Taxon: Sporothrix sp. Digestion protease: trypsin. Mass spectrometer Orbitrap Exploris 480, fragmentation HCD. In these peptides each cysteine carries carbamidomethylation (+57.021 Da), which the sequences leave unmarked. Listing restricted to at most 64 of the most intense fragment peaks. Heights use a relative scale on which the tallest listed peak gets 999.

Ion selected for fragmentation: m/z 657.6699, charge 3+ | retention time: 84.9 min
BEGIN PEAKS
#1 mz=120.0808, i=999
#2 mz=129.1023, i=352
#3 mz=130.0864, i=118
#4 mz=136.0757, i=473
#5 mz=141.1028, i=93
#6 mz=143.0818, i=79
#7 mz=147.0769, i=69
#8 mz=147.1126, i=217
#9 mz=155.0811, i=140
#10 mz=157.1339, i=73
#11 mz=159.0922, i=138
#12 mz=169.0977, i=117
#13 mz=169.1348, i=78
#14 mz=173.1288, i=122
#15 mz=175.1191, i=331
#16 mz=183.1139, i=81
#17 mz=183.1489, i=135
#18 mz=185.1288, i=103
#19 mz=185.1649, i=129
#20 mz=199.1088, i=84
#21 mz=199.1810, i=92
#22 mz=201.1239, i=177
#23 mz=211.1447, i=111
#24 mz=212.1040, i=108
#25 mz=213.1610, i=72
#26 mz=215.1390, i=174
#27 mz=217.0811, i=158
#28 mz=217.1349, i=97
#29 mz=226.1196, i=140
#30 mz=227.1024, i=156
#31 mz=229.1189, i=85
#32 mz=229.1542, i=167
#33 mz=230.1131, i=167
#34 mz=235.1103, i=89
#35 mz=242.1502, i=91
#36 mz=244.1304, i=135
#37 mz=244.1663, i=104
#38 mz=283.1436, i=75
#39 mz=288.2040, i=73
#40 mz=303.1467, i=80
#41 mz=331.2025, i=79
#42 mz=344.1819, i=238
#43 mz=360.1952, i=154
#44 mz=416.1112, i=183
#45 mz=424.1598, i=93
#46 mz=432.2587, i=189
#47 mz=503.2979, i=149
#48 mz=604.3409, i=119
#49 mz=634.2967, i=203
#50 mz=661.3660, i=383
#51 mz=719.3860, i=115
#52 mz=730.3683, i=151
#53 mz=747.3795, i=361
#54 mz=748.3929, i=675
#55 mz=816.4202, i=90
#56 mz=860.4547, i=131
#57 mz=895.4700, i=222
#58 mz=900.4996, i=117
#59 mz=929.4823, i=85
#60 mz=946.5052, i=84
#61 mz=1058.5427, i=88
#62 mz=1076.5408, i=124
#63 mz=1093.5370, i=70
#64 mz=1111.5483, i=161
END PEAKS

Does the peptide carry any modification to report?
No, none to report.

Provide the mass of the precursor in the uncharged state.
1969.988 Da, calculated as (m/z − 1.00728) × 3.

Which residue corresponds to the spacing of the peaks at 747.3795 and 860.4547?
Measured gap 113.0752 versus residue mass 113.0841: a match to leucine or isoleucine (L/I).

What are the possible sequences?
DNHGPLIISEFSGTAGSLR
Conf.: 0.99

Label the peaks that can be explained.
| m/z | ion |
|---|---|
| 120.08 | imm F |
| 748.39 | y8 |
| 661.37 | y7 |
| 747.38 | b7 |
| 175.12 | y1 |
| 895.47 | y9 |
| 634.30 | b6 |
| 432.26 | y4 |
| 201.12 | int. IS |
| 230.11 | int. GTA |
| 1111.55 | y11 |
| 217.08 | int. SE |
| 503.30 | y5 |
| 155.08 | int. GP |
| 183.15 | int. PL-28 |
| 860.45 | b8 |
| 1076.54 | b10 |
| 173.13 | int. IS-28 |
| 604.34 | y6 |
| 719.39 | a7 |
| 211.14 | int. PL |
| 212.10 | int. GTA-18 |
| 424.16 | b4 |
| 235.11 | int. FS |
| 1058.54 | b10-18 |
| 929.48 | b9-18 |
| 183.11 | int. IS-18 |
| 288.20 | y2 |
| 1093.54 | y11-18 |

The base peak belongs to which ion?
m/z 120.0808 is labelled imm F, which refers to the immonium ion of phenylalanine.